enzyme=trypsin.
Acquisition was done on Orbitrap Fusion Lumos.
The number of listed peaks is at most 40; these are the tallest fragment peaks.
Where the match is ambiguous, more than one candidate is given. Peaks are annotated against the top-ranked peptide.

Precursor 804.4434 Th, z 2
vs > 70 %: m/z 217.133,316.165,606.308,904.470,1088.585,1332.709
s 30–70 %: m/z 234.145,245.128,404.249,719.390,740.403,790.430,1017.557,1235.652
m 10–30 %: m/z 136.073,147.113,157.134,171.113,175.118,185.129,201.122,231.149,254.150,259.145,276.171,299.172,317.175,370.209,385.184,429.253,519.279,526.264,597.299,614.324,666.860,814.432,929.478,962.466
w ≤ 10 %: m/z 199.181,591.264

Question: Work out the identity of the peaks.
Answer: {"y1": 147.113, "y2": 234.145, "y4": 404.249, "y5": 519.279, "y6": 606.308, "y7": 719.390, "y8": 790.430, "y9": 904.470, "y10": 1017.557, "y11": 1088.585, "y12": 1235.652, "y13": 1332.709, "y13^2": 666.860, "b2": 276.171, "b2-NH3": 259.145, "int AL-CO": 157.134, "int GL": 171.113, "int AL": 185.129, "int LS": 201.122, "int PF-CO": 217.133, "int PF": 245.128, "int ALN": 299.172, "int PFA": 316.165, "int ALNA": 370.209, "int PFALNA": 614.324}

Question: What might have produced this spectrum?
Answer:
1. FKPFALNALSDGLSK, probability 99%

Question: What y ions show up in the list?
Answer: y1, y2, y4, y5, y6, y7, y8, y9, y10, y11, y12 and y13.